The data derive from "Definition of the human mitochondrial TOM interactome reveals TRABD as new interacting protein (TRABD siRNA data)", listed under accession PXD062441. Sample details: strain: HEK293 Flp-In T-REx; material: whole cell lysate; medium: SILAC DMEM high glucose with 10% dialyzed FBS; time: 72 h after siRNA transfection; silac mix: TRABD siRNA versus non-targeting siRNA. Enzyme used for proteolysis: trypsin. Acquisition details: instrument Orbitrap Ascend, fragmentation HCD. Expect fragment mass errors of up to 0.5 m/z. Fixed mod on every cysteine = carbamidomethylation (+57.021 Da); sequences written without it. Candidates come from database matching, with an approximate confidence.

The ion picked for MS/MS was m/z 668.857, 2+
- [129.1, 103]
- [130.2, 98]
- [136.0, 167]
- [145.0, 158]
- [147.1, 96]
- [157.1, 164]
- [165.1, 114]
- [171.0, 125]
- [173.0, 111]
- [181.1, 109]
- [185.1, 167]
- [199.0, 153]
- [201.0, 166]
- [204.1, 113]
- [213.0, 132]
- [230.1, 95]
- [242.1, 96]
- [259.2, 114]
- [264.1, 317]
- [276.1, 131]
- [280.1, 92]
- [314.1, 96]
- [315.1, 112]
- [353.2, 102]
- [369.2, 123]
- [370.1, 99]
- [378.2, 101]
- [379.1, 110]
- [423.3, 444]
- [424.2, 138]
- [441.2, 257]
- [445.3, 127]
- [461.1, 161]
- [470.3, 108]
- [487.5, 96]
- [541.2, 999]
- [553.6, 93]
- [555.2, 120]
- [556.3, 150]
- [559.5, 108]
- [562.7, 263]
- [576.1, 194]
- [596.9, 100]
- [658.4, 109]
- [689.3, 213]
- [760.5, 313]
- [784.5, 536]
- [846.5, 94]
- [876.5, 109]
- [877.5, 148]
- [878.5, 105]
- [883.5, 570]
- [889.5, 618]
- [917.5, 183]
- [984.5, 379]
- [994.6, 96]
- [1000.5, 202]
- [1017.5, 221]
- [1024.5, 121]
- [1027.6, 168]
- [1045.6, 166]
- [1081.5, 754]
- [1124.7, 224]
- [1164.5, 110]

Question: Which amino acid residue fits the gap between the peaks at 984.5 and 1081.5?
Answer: gap=97.0; residue=proline (P); residue mass=97.1

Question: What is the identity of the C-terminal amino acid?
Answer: That is arginine (R).

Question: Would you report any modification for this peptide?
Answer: Reportable modification: yes; a heavy SILAC label on R13.

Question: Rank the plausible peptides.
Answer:
1. VGVPTVDLDAQGR(+10): near certain

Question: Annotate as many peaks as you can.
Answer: y1 = 185.1 | y2 = 242.1 | y4 = 441.2 | y5 = 556.3 | y7 = 784.5 | y8 = 883.5 | y9 = 984.5 | y10 = 1081.5 | y10 2+ = 541.2 | b2 = 157.1 | b4 = 353.2 | y4-H2O = 423.3 | a2 = 129.1

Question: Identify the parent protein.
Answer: RNA helicase aquarius (AQR, O60306), residues 1126 to 1138.

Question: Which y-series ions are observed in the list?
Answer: y1, y2, y4, y5, y7, y8, y9 and y10.

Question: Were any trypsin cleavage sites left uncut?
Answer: Count: 0.

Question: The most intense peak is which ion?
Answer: The peak at m/z 541.2 is assigned to y10 2+, which represents the last 10 residues (PTVDLDAQGR), charge 2+.